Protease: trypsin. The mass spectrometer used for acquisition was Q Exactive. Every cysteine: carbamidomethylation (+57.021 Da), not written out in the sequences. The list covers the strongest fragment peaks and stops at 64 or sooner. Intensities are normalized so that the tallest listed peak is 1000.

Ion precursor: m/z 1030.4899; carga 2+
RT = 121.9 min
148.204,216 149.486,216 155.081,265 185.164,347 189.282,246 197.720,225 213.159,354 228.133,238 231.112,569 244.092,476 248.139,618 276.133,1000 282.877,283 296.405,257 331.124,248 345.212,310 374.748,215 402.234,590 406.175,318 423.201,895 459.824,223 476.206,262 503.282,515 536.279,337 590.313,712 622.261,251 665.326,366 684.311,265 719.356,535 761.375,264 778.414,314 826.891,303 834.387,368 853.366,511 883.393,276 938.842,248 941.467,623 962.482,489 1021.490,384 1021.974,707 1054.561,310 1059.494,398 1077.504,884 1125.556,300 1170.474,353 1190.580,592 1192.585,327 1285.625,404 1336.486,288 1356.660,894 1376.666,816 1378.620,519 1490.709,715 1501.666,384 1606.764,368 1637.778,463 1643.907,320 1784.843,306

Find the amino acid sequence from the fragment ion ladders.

Precursor m/z 1030.4899, charge 2+, neutral mass 2058.965 Da.

y series, read from the C-terminus, starting from water plus a proton (19.018):
y? 345.212: +326.194 = residues left unassigned
y? 402.234: +57.022 = G
y? 503.282: +101.048 = T
y? 590.313: +87.031 = S
y? 719.356: +129.043 = E
y? 834.387: +115.031 = D
y? 962.482: +128.095 = K
y? 1077.504: +115.022 = D
y? 1190.580: +113.076 = L/I
y? 1376.666: +186.086 = W
y? 1490.709: +114.043 = N
y? 1637.778: +147.069 = F
y? 1784.843: +147.065 = F
Intact peptide (MH+) less the final y ion: 275.13 = a gap that could be F + Q, or K + M(+15.99)

Reading the b ions from the N-terminus, with a proton (1.007) as the start:
b2 276.133: +275.126 = a gap that could be F + Q, or K + M(+15.99)
b3 423.201: +147.068 = F
b5 684.311: +261.110 = a gap that could be F + N

Together the steps give <gap 275.126>FFNWLDKDESTG<gap 326.194>, with each open stretch written as its mass. Read L as L or I.

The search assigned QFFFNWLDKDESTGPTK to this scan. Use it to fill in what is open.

QF accounts for the 275.126 gap (calc. 275.127).
PTK accounts for the 326.194 gap (calc. 326.195).
The whole peptide comes to 2058.969 Da, against 2058.965 measured.

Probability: 99%
Peak identities:
- 276.133: b2
- 423.201: b3
- 1077.504: y10
- 1376.666: y12
- 1490.709: y13
- 590.313: y6
- 1021.974: parent-NH3++
- 248.139: a2
- 1190.580: y11
- 402.234: y4
- 719.356: y7
- 503.282: y5
- 853.366: b6-NH3
- 962.482: y9
- 1637.778: y14
- 1059.494: y10-H2O
- 1021.490: parent-H2O++
- 834.387: y8
- 406.175: b3-NH3
- 345.212: y3
- 1784.843: y15
- 155.081: int(GP)
- 684.311: b5